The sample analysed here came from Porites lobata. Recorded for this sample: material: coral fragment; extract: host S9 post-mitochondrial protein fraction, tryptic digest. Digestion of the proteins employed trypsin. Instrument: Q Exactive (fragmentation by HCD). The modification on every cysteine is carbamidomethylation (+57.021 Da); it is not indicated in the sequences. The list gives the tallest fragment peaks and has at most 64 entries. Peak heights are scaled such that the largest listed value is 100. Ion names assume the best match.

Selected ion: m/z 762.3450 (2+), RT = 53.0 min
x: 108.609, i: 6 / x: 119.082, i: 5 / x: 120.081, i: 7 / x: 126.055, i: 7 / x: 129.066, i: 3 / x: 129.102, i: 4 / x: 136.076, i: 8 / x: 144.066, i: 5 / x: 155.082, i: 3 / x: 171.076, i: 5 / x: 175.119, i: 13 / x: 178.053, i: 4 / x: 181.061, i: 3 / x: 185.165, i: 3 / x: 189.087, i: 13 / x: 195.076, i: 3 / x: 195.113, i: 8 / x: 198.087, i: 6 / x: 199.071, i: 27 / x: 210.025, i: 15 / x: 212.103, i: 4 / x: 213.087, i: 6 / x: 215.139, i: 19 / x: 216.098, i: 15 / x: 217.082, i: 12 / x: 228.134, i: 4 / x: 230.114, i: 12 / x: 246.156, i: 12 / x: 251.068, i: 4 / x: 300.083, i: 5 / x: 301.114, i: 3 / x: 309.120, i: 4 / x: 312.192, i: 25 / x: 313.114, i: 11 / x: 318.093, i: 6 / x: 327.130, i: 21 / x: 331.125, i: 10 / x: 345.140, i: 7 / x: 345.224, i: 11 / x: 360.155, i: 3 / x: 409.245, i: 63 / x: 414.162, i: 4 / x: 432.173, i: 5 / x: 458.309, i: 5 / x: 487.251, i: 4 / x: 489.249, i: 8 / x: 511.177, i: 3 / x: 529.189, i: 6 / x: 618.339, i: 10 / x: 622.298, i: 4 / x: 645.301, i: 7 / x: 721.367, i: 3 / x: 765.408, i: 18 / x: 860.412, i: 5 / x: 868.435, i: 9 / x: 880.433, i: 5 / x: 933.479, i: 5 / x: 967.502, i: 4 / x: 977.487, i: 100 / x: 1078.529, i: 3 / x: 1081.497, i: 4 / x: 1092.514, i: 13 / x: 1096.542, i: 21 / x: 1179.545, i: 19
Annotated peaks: y_1 at 175.12, y_2 at 246.16, y_3 at 345.22, y_4 at 458.31, y_5 at 618.34, y_6 at 765.41, y_7 at 880.43, y_8 at 977.49, y_8++ at 489.25, y_9 at 1092.51, y_10 at 1179.55, b_2 at 217.08, b_3 at 345.14, b_4 at 432.17, y_11-H2O++ at 645.30, b_2-H2O at 199.07, b_3-H2O at 327.13, b_4-H2O at 414.16, b_5-H2O at 529.19, a_2 at 189.09, int(QS-H2O) at 198.09, int(TQ-H2O) at 212.10, int(DP) at 213.09, int(QS) at 216.10, int(TQ) at 230.11, int(QSD-H2O) at 313.11, int(QSD) at 331.13, int(PDF) at 360.16, imm. F at 120.08
Peptide candidates:
1) DTQSDPDFCIVAR (0.99)
Modifications: only the fixed ones; Molecular formula: C63H98N18O24S; Precursor error: +2.1 ppm; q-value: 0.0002; Protein: phosphoenolpyruvate mutase (PLOB_00011298, A0ABN8NC78); Position in protein: 176-188; Taxon: Porites lobata; Observed mass: 1522.675 Da; Order not fixed by the main ion series: D1-T2
Apparently also in the isolation window: LANEQVFVTSAGMR, charge 2, m/z 761.88; its peaks: y_6 at 622.30, y_7 at 721.37, y_8 at 868.44, y_9 at 967.50